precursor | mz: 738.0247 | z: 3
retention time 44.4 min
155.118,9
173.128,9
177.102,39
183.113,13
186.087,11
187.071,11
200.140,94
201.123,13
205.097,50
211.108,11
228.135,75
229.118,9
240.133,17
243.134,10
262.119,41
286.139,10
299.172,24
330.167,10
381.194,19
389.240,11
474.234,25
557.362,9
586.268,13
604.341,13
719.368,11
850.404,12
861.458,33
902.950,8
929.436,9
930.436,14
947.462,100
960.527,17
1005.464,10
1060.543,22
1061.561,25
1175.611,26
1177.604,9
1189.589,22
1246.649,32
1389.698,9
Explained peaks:
604.341 y5
719.368 y6
850.404 y7
947.462 y8
474.234 y8^2
1060.543 y9
1189.589 y10
1389.698 y12
205.097 b2
262.119 b3
930.436 y8-NH3
1005.464 b10-H2O
177.102 a2
173.128 int. SI-CO
183.113 int. SI-H2O
187.071 int. GE
201.123 int. SI
211.108 int. EV-H2O
229.118 int. EV
243.134 int. IE
286.139 int. GEV
330.167 int. ESI
586.268 int. PMDNK
Candidate sequences:
1. FGGFGEVESIELPMDNKTNK (fairly confident, 90%)
Molecular formula: C97H150N24O33S
Calculated mass: 2211.0518 Da
Precursor mass error: +0.2 ppm
Matched intensity: 53%
Cleavages seen: 9 of 19
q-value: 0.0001
From protein: Heterogeneous nuclear ribonucleoprotein D0 (HNRNPD, Q14103)
Measured neutral mass: 2211.052 Da

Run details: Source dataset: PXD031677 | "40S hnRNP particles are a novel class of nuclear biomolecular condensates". The sample originates from Homo sapiens. The study purifies native 40S hnRNP particles from human cells and defines their protein composition by label-free quantitative mass spectrometry. It also analyses the hnRNP C-3xFLAG interactome by immunoprecipitation with and without RNase A treatment. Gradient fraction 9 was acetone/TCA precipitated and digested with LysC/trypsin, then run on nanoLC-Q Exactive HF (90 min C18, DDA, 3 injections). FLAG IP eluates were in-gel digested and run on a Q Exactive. Proteins were cut into peptides with trypsin.